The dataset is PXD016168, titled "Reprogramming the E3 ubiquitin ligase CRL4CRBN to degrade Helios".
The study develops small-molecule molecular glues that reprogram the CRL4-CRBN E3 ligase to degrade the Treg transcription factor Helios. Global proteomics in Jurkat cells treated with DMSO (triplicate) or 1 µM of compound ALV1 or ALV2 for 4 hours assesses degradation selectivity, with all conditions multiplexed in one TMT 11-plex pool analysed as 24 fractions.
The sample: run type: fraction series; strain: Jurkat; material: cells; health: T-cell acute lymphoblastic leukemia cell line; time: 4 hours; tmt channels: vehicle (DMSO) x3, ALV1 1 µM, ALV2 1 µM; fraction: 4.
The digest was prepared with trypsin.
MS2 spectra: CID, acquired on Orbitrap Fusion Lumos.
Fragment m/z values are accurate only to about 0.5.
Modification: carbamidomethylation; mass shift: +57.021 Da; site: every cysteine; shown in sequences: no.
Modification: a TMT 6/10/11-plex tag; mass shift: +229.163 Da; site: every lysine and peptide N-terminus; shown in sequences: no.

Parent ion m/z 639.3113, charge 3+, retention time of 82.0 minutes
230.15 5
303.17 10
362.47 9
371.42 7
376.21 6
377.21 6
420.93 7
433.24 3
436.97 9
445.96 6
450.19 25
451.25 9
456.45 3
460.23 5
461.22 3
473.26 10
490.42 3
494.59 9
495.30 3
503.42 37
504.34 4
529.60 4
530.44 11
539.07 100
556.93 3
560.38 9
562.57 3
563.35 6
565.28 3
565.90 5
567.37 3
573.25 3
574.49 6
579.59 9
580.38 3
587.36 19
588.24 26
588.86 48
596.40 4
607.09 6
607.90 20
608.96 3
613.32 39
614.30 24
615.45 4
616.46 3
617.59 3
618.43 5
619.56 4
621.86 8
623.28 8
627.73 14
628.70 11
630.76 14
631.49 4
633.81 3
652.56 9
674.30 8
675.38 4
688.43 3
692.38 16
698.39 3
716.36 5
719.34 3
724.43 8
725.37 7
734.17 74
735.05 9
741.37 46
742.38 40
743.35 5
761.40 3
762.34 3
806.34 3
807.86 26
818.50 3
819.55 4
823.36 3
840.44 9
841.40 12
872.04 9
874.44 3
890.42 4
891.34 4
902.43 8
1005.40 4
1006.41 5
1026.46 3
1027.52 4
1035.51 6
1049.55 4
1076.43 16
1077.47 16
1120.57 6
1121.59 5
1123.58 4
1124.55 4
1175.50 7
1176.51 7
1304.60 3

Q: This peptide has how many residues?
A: 14 residues in total.

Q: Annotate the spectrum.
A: 303.17 -> y2 +QR; 450.19 -> y3 +F; 613.32 -> y4 +Y; 741.37 -> y5 +Q; 840.44 -> y6 +V; 1026.46 -> y8 +DA; 621.86 -> y10 2+ +SE; 560.38 -> b3 +CLG; 674.30 -> b4 +N; 761.40 -> b5 +S; 890.42 -> b6 +E; 1005.40 -> b7 +D; 503.42 -> b7 2+; 1076.43 -> b8 +A; 539.07 -> b8 2+; 1175.50 -> b9 +V; 588.24 -> b9 2+; 652.56 -> b10 2+ +Q; 734.17 -> b11 2+ +Y; 807.86 -> b12 2+ +F; 433.24 -> y3-NH3; 724.43 -> y5-NH3; 451.25 -> y3 isotope; 675.38 -> b4 isotope

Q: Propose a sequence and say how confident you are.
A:
- CLGNSEDAVQYFQR (99%)